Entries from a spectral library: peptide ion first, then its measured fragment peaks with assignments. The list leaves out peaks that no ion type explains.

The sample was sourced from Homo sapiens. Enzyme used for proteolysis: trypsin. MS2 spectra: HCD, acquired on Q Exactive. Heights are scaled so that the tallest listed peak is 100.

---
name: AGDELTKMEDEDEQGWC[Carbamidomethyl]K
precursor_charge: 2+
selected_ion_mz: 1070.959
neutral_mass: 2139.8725
msms:
- {m_z: 159.094, int: 19, label: "imm W"}
- {m_z: 230.153, int: 18, label: "internal TK"}
- {m_z: 244.095, int: 22, label: "b(3)"}
- {m_z: 245.077, int: 11, label: "internal DE"}
- {m_z: 289.135, int: 10, label: "y(2)-H2O"}
- {m_z: 307.146, int: 77, label: "y(2)"}
- {m_z: 345.145, int: 12, label: "a(4)"}
- {m_z: 373.136, int: 30, label: "b(4)"}
- {m_z: 486.223, int: 20, label: "b(5)"}
- {m_z: 493.230, int: 17, label: "y(3)"}
- {m_z: 550.253, int: 45, label: "y(4)"}
- {m_z: 569.262, int: 24, label: "b(6)-H2O"}
- {m_z: 587.271, int: 26, label: "b(6)"}
- {m_z: 661.285, int: 14, label: "y(5)-NH3"}
- {m_z: 678.305, int: 26, label: "y(5)"}
- {m_z: 715.357, int: 16, label: "b(7)"}
- {m_z: 777.818, int: 12, label: "y(12)(2+)"}
- {m_z: 807.352, int: 32, label: "y(6)"}
- {m_z: 846.412, int: 32, label: "b(8)"}
- {m_z: 922.384, int: 17, label: "y(7)"}
- {m_z: 949.404, int: 23, label: "y(15)(2+)"}
- {m_z: 975.449, int: 19, label: "b(9)"}
- {m_z: 1051.418, int: 36, label: "y(8)"}
- {m_z: 1061.944, int: 35, label: "prec-H2O(2+)"}
- {m_z: 1090.472, int: 26, label: "b(10)"}
- {m_z: 1166.463, int: 36, label: "y(9)"}
- {m_z: 1219.516, int: 9, label: "b(11)"}
- {m_z: 1295.495, int: 55, label: "y(10)"}
- {m_z: 1334.520, int: 23, label: "b(12)"}
- {m_z: 1426.521, int: 100, label: "y(11)"}
- {m_z: 1463.593, int: 16, label: "b(13)"}
- {m_z: 1537.568, int: 10, label: "y(12)-NH3"}
- {m_z: 1554.615, int: 49, label: "y(12)"}
- {m_z: 1591.669, int: 17, label: "b(14)"}
- {m_z: 1648.654, int: 14, label: "b(15)"}
- {m_z: 1655.653, int: 46, label: "y(13)"}
- {m_z: 1834.764, int: 11, label: "b(16)"}
Confidence: 0.99

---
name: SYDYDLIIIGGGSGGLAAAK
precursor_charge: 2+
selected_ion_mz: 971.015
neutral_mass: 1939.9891
msms:
- {m_z: 136.077, int: 11, label: "imm Y"}
- {m_z: 147.115, int: 8, label: "y(1)"}
- {m_z: 199.184, int: 6, label: "internal LI-CO"}
- {m_z: 201.126, int: 5, label: "y(2)-NH3"}
- {m_z: 218.152, int: 7, label: "y(2)"}
- {m_z: 223.109, int: 12, label: "a(2)"}
- {m_z: 227.179, int: 6, label: "internal LI"}
- {m_z: 251.106, int: 13, label: "b(2)"}
- {m_z: 279.101, int: 11, label: "internal YD"}
- {m_z: 289.191, int: 8, label: "y(3)"}
- {m_z: 342.209, int: 7, label: "internal DLI"}
- {m_z: 360.232, int: 10, label: "y(4)"}
- {m_z: 366.134, int: 20, label: "b(3)"}
- {m_z: 392.187, int: 8, label: "internal YDL"}
- {m_z: 394.126, int: 14, label: "internal DYD"}
- {m_z: 507.214, int: 9, label: "internal DYDL"}
- {m_z: 587.359, int: 8, label: "y(7)"}
- {m_z: 626.214, int: 20, label: "b(5)-H2O"}
- {m_z: 644.229, int: 15, label: "b(5)"}
- {m_z: 729.320, int: 6, label: "a(6)"}
- {m_z: 731.414, int: 11, label: "y(9)"}
- {m_z: 739.299, int: 22, label: "b(6)-H2O"}
- {m_z: 757.314, int: 24, label: "b(6)"}
- {m_z: 788.435, int: 24, label: "y(10)"}
- {m_z: 845.458, int: 100, label: "y(11)"}
- {m_z: 852.391, int: 14, label: "b(7)-H2O"}
- {m_z: 870.400, int: 19, label: "b(7)"}
- {m_z: 958.543, int: 68, label: "y(12)"}
- {m_z: 983.482, int: 9, label: "b(8)"}
- {m_z: 1071.628, int: 76, label: "y(13)"}
- {m_z: 1184.719, int: 24, label: "y(14)"}
Confidence: 0.99

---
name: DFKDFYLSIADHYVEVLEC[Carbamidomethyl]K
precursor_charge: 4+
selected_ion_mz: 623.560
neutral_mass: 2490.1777
msms:
- {m_z: 173.130, int: 45, label: "internal LS-CO"}
- {m_z: 201.125, int: 22, label: "internal LS"}
- {m_z: 235.109, int: 22, label: "a(2)"}
- {m_z: 253.096, int: 9, label: "internal DH"}
- {m_z: 263.106, int: 10, label: "b(2)"}
- {m_z: 307.147, int: 75, label: "y(2)"}
- {m_z: 324.135, int: 15, label: "internal ADH"}
- {m_z: 391.201, int: 12, label: "b(3)"}
- {m_z: 418.180, int: 26, label: "y(3)-H2O"}
- {m_z: 426.173, int: 11, label: "internal DFY"}
- {m_z: 436.191, int: 25, label: "y(3)"}
- {m_z: 487.202, int: 10, label: "internal ADHY"}
- {m_z: 488.220, int: 11, label: "b(4)-H2O"}
- {m_z: 506.232, int: 24, label: "b(4)"}
- {m_z: 549.277, int: 41, label: "y(4)"}
- {m_z: 554.267, int: 24, label: "internal KDFY"}
- {m_z: 588.796, int: 27, label: "y(9)(2+)"}
- {m_z: 646.311, int: 14, label: "y(10)(2+)"}
- {m_z: 648.343, int: 24, label: "y(5)"}
- {m_z: 653.303, int: 42, label: "b(5)"}
- {m_z: 672.820, int: 13, label: "y(11)-H2O(2+)"}
- {m_z: 681.831, int: 63, label: "y(11)(2+)"}
- {m_z: 738.376, int: 32, label: "y(12)(2+)"}
- {m_z: 772.881, int: 12, label: "y(13)-H2O(2+)"}
- {m_z: 777.396, int: 31, label: "y(6)"}
- {m_z: 781.892, int: 100, label: "y(13)(2+)"}
- {m_z: 788.372, int: 14, label: "a(6)"}
- {m_z: 798.370, int: 13, label: "b(6)-H2O"}
- {m_z: 816.369, int: 88, label: "b(6)"}
- {m_z: 838.440, int: 22, label: "y(14)(2+)"}
- {m_z: 876.466, int: 34, label: "y(7)"}
- {m_z: 929.440, int: 13, label: "b(7)"}
- {m_z: 1039.531, int: 39, label: "y(8)"}
- {m_z: 1176.587, int: 9, label: "y(9)"}
Confidence: 0.99